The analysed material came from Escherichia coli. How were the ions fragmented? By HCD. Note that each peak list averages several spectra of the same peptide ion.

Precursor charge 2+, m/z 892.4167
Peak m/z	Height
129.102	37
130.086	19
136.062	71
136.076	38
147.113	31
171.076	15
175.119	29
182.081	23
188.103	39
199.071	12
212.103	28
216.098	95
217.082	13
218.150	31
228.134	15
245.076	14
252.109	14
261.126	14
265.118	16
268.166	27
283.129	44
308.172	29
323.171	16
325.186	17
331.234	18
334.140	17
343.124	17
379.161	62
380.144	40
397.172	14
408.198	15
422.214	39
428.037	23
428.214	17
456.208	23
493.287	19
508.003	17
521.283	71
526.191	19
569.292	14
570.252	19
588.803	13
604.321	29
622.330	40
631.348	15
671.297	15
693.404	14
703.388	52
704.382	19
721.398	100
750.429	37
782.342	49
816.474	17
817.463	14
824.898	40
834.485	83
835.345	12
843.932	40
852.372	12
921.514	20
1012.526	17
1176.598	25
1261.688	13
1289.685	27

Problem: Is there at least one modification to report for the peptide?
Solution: Affirmative: phosphorylation on S11.

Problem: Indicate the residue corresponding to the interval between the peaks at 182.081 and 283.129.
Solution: The interval measures 101.048 and matches threonine (T), residue mass 101.048.

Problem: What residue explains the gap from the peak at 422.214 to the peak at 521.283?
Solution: They sit 99.069 apart, and that matches valine (V) (residue mass 99.068).

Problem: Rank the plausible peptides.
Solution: LGHNVTVISES[Phospho]GINTY, probability 85%; or LGHNVTVIS[Phospho]ESGINTY, probability 15%

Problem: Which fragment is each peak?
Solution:
- b7, 721.398
- internal-NT, 216.098
- b8, 834.485
- b5, 521.283
- y3-H2O, 379.161
- b7-H2O, 703.388
- y2, 283.129
- b6, 622.330
- y3-NH3, 380.144
- internal-NT-CO, 188.103
- b4, 422.214
- immonium Y, 136.076
- b3, 308.172
- b6-H2O, 604.321
- b13-H3PO4, 1289.685
- b12-H3PO4, 1176.598
- y1, 182.081
- b9, 921.514
- b7-H2O M+1, 704.382
- a5, 493.287
- b8-H2O, 816.474
- y2-H2O, 265.118
- internal-GHNV, 408.198
- internal-IN, 228.134
- internal-HN, 252.109
- y3, 397.172
- b8-NH3, 817.463
- a7, 693.404
- b12-H3PO4(2+), 588.803
- internal-SE, 217.082
- internal-SE-H2O, 199.071
- y8-H3PO4, 852.372